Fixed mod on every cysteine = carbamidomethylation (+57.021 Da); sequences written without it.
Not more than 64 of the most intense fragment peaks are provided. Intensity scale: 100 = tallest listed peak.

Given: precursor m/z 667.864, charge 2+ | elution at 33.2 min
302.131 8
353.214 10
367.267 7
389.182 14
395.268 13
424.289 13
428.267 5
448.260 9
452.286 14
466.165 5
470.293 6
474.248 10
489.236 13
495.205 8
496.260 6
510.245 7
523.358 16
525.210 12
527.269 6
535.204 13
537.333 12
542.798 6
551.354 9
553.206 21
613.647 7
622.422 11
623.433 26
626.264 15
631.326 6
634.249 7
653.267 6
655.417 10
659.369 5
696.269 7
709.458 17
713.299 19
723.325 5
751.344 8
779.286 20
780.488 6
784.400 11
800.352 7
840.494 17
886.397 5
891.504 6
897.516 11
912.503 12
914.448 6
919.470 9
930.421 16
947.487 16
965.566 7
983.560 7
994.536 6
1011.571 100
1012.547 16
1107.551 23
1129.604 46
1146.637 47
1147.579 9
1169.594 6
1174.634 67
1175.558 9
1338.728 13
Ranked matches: {"VKPVVVSMGNYAA": 0.99}
Formula: C60H99N15O17S | Intensity explained: 41% | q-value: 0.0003 | Observed mass: 1333.713 Da | Cleavage: one end was not made by the enzyme | Stretches of unproven order: V1-K2, P3-V4
Peaks accounted for:
- 424.289: b4
- 523.358: b5
- 622.422: b6
- 626.264: y6
- 696.269: y7-NH3
- 709.458: b7
- 713.299: y7
- 840.494: b8
- 897.516: b9
- 994.536: b10-NH3
- 1011.571: b10
- 1107.551: y11
- 1146.637: a11
- 1174.634: b11

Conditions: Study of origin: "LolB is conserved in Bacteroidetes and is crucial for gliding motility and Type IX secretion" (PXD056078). Species: Flavobacterium johnsoniae. The proteins underwent trypsin digestion. Instrument of acquisition: timsTOF Pro.